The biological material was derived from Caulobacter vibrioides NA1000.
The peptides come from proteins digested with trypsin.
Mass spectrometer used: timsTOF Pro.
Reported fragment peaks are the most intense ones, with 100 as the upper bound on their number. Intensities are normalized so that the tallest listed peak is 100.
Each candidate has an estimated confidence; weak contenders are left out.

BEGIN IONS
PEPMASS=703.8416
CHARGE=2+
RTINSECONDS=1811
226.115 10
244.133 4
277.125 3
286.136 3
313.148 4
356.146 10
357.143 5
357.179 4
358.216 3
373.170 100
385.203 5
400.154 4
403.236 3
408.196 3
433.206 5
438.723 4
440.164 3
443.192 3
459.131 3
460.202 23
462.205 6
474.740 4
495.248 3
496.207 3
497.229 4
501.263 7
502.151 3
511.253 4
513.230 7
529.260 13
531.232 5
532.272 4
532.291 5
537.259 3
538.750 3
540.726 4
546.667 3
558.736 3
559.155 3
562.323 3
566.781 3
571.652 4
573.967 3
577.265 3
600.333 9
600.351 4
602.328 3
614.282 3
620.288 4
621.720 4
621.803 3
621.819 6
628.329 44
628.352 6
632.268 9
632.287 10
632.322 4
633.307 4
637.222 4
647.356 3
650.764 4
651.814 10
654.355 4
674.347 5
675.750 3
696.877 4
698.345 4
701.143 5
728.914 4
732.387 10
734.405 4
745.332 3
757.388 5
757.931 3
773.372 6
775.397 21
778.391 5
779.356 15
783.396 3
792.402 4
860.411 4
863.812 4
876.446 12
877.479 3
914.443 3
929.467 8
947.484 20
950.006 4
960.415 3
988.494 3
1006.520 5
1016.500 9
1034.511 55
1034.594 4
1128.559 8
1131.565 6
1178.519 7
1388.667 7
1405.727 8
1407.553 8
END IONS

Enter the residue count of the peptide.
The peptide is 13 residues long.

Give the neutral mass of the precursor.
The m/z less the proton mass (1.00728), all multiplied by 2, is 1405.669 Da.

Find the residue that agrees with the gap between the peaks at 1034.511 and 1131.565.
Gap of 97.054 observed, consistent with residue mass 97.053 for proline (P).

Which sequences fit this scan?
DKGDLVFTASPQE (very high, 99%)

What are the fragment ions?
226.115: b2-H2O
313.148: int. SPQ
356.146: y3-NH3
373.170: y3
438.723: b8^2
460.202: y4
501.263: a5
511.253: b5-H2O
513.230: y5-H2O
529.260: b5
600.333: a6
614.282: y6-H2O
621.803: b12-NH3^2
628.329: b6
632.287: y6
757.388: b7-H2O
775.397: b7
779.356: y7
860.411: y8-H2O
876.446: b8
929.467: b9-H2O
947.484: b9
1006.520: a10
1016.500: b10-H2O
1034.511: b10
1131.565: b11

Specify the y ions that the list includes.
y3, y4, y6 and y7.

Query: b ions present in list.
b5, b6, b7, b8, b9, b10 and b11.

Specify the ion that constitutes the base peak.
Assignment for m/z 373.170: y3, i.e. the last 3 residues (PQE), charge 1+.